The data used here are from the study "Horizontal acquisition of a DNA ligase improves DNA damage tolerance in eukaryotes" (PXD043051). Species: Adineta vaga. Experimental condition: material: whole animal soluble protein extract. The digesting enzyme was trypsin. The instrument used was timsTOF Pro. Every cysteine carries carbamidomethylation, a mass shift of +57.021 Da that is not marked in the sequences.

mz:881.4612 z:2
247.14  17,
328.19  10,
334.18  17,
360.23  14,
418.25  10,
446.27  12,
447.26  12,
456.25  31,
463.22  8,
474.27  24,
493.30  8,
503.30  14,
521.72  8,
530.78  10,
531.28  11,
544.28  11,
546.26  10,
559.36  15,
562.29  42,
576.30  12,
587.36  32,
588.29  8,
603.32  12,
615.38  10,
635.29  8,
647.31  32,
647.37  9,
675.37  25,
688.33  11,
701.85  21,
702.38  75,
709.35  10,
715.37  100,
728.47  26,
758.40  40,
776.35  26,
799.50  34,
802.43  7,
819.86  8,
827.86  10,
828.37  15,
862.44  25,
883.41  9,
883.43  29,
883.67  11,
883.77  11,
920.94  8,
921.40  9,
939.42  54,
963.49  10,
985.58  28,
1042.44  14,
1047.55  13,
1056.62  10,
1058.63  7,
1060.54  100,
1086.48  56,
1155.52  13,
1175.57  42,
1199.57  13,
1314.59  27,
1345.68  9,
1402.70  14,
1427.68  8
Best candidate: not identified
Measured neutral mass: 1760.908 Da